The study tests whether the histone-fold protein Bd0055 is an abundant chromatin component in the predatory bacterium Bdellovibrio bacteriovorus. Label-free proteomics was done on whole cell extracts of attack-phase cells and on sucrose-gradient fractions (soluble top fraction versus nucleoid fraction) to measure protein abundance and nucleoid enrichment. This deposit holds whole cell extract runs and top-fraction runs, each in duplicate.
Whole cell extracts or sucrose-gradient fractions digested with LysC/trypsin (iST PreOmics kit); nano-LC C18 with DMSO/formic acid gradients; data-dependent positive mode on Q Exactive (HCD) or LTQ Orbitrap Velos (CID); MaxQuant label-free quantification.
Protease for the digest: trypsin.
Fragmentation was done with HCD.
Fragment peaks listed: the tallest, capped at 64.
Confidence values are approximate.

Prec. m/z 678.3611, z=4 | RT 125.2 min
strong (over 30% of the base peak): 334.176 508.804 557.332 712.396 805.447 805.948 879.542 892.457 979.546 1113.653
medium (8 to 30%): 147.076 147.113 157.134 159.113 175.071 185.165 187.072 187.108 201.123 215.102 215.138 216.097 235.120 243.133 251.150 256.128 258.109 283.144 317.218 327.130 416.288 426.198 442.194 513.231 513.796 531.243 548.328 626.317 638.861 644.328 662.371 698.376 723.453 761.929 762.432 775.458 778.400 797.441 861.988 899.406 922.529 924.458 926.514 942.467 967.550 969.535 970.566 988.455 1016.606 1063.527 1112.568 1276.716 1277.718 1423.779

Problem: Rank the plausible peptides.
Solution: SSVDAALESGAISVFYPHGVGHLVGLK (99%)

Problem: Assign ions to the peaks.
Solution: {"a2": 147.076, "y1": 147.113, "y3++": 159.113, "b2": 175.071, "int DA": 187.072, "int SV": 187.108, "int IS": 201.123, "int VD": 215.102, "int LE-CO": 215.138, "int SGA": 216.097, "int PH": 235.120, "int LE": 243.133, "b3-H2O": 256.128, "int DAA": 258.109, "y3": 317.218, "int SVF": 334.176, "y4": 416.288, "b5-H2O": 442.194, "y10++": 508.804, "b6-H2O": 513.231, "b6": 531.243, "y11++": 557.332, "b7-H2O": 626.317, "y12++": 638.861, "b7": 644.328, "y13++": 712.396, "y7": 723.453, "y14++": 761.929, "y14++ isotope": 762.432, "y15++": 805.447, "y15++ isotope": 805.948, "y16++": 861.988, "y9": 879.542, "b10-H2O": 899.406, "y19++": 969.535, "b11": 988.455, "y10": 1016.606, "y11": 1113.653, "y12": 1276.716, "y12 isotope": 1277.718, "y13": 1423.779}
Likely also present: HLFIGSEGTLGFITEATIK [z=3] - b2 251.150, y6 662.371, y7 775.458, y8 922.529, b9 942.467, y9 979.546, b11 1112.568